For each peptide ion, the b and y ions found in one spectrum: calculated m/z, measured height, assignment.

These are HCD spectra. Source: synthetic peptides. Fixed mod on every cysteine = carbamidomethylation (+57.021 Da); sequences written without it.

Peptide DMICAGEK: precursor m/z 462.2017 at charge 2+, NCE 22
147.113 2 y1
247.075 40 b2
333.177 5 y3
339.168 18 y6^2
360.159 7 b3
404.214 8 y4
404.688 5 y7^2
564.245 66 y5
677.329 100 y6

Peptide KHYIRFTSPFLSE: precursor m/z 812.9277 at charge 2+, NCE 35
148.060 40 y1
235.092 100 y2
266.161 36 b2
348.177 11 y3
429.224 13 b3
473.767 2 b7^2
517.283 18 b8^2
542.309 6 b4
565.809 31 b9^2
592.298 15 y5
639.343 42 b10^2
679.330 3 y6
695.885 17 b11^2
698.410 8 b5
739.401 5 b12^2
748.880 4 y12^2
845.478 3 b6
946.526 4 b7
1033.558 13 b8
1083.547 8 y9
1130.611 1 b9
1196.631 10 y10
1277.679 12 b10
1359.694 7 y11

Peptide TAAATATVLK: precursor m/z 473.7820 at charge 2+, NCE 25
147.113 2 y1
173.092 59 b2
244.129 20 b3
260.197 3 y2
315.166 5 b4
359.265 2 y3
387.740 1 y8^2
416.214 1 b5
423.258 2 y9^2
460.313 3 y4
531.350 8 y5
632.398 27 y6
703.435 35 y7
774.472 100 y8
845.509 7 y9

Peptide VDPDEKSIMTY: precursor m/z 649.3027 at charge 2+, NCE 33
182.081 84 y1
215.103 39 b2
283.129 100 y2
414.169 6 y3
542.255 66 y9^2
742.380 8 y6
871.423 15 y7
884.436 17 b8
986.450 23 y8
1015.477 7 b9
1083.503 29 y9
1198.530 3 y10

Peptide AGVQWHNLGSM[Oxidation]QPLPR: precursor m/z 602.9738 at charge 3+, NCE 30
129.066 4 b2
175.119 4 y1
228.134 15 b3
241.658 9 y4^2
272.172 21 y2
356.193 4 b4
379.205 4 y6^2
385.256 4 y3
422.721 2 y7^2
453.733 2 b8^2
482.309 100 y4
525.759 2 b10^2
542.272 2 b5
599.277 4 b11^2
610.367 23 y5
633.325 12 y11^2
663.306 4 b12^2
679.331 7 b6
726.364 11 y12^2
757.403 6 y6
790.394 9 y13^2
793.374 6 b7
839.928 3 y14^2
844.435 6 y7
868.438 9 y15^2
901.456 14 y8
906.458 8 b8
963.480 7 b9
1014.540 4 y9
1050.512 4 b10
1128.583 6 y10
1197.547 2 b11
1265.642 2 y11

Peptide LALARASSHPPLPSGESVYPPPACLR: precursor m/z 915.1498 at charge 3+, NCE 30
175.119 5 y1
357.192 3 y6^2
405.718 13 y7^2
454.259 13 b9^2
502.785 9 b10^2
525.351 2 b5
551.312 4 b11^2
607.854 42 b12^2
616.324 4 y5
699.896 4 b14^2
713.376 14 y6
728.407 3 b15^2
765.375 7 y14^2
770.452 4 b8
792.928 15 b16^2
810.429 81 y7
836.444 16 b17^2
870.443 1 y16^2
885.979 26 b18^2
907.511 100 b9
918.969 86 y17^2
967.510 40 b19^2
973.492 30 y8
987.499 2 y18^2
1016.037 2 b20^2
1072.561 6 y9
1159.593 9 y10
1214.700 12 b12
1288.635 2 y11
1345.657 3 y12
1432.689 4 y13
1529.742 21 y14
1739.879 1 y16

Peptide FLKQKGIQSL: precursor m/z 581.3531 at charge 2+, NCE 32
132.102 25 y1
219.134 51 y2
261.160 33 b2
347.193 16 y3
351.719 2 b6^2
389.255 7 b3
408.261 5 b7^2
451.277 55 y8^2
472.290 13 b8^2
507.819 23 y9^2
515.806 13 b9^2
517.313 23 b4
645.393 40 y6
702.430 8 b6
773.452 38 y7
815.514 21 b7
901.547 100 y8
943.572 19 b8
1014.631 8 y9
1030.604 3 b9

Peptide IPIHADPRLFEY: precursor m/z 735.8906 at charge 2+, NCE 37
182.081 2 y1
211.144 9 b2
461.287 2 b4
532.324 1 b5
574.280 13 y9^2
647.351 4 b6
679.349 2 y11^2
824.430 100 y6
939.457 3 y7
1010.494 5 y8
1147.553 6 y9
1260.637 3 y10

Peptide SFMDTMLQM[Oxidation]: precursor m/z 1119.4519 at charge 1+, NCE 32
166.053 44 y1
235.108 52 b2
294.112 100 y2
366.148 26 b3
407.196 61 y3
481.175 40 b4
538.236 18 y4
582.223 64 b5
713.263 45 b6
826.347 14 b7

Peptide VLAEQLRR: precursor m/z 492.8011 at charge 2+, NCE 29
175.119 100 y1
213.160 77 b2
284.197 19 b3
286.685 56 y4^2
331.220 7 y2
351.206 8 y5^2
386.725 51 y6^2
413.239 7 b4
443.267 65 y7^2
444.304 8 y3
541.298 4 b5
572.363 12 y4
654.382 3 b6
701.405 13 y5
772.442 52 y6
810.483 64 b7
885.526 8 y7

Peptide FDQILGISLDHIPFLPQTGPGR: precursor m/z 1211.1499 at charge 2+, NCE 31
263.103 2 b2
391.161 17 b3
504.245 9 b4
674.351 3 b6
712.374 31 y7
787.435 3 b7
825.458 4 y8
902.989 4 y17^2
959.531 3 y18^2
1069.579 100 y10
1080.102 3 y20^2
1182.663 12 y11
1239.637 16 b11
1319.722 17 y12
1352.721 19 b12
1434.749 8 y13
1634.865 16 y15
1709.926 2 b15
1747.949 3 y16
1804.970 3 y17

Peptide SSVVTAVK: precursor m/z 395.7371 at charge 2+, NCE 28
147.113 18 y1
175.071 39 b2
246.181 13 y2
274.140 6 b3
308.705 4 y6^2
317.218 10 y3
418.266 51 y4
517.334 100 y5
616.403 88 y6
703.435 16 y7

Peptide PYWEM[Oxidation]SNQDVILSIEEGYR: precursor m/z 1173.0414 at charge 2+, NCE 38
175.119 55 y1
261.123 88 b2
395.204 61 y3
447.203 13 b3
524.246 32 y4
576.245 33 b4
653.289 31 y5
766.373 24 y6
853.405 100 y7
966.489 68 y8
1079.573 72 y9
1178.642 43 y10
1293.668 38 y11
1421.727 11 y12
1535.770 11 y13
1622.802 12 y14